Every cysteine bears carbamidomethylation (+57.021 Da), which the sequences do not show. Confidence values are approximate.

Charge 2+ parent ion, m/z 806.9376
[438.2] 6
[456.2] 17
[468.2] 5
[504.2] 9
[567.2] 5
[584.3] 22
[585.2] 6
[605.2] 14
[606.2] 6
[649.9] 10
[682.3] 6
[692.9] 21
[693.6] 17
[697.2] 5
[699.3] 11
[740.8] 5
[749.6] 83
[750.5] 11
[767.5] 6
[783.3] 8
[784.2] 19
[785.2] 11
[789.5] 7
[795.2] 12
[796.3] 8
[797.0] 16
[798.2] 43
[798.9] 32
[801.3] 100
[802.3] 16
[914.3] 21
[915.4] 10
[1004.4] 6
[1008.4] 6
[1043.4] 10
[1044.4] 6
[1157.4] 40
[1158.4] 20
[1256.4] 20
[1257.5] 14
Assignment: DLKVNEIPVTSQNR 99%
PTMs: none
Chemical formula: C68H117N21O24
Monoisotopic mass: 1611.8580 Da
Intensity explained: 72%
Bonds covered: 8 of 13
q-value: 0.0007
Measured neutral mass: 1611.861 Da
Residues whose order the peaks leave open: K3-V4, P8-V9, S11-R14
Annotation:
- y4, 504.2
- y5, 605.2
- y7, 801.3
- y8, 914.3
- y9, 1043.4
- y10, 1157.4
- y12++, 692.9
- y13++, 749.6
- b4, 456.2
- b6, 699.3
- b9, 1008.4
- y7-H2O, 783.3
- y7-NH3, 784.2
- b4-H2O, 438.2
- b6-NH3, 682.3
- b7-NH3, 795.2
- precursor-H2O++, 798.2
- y5 isotope, 606.2
- y7-NH3 isotope, 785.2
- y7 isotope, 802.3
- y8 isotope, 915.4
- y9 isotope, 1044.4
- y10 isotope, 1158.4

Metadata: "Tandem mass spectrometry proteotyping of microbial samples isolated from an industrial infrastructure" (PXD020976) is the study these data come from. Protease used: trypsin. The mass spectrometer was LTQ Orbitrap. Low-resolution MS/MS; allow 0.5 m/z on fragment masses.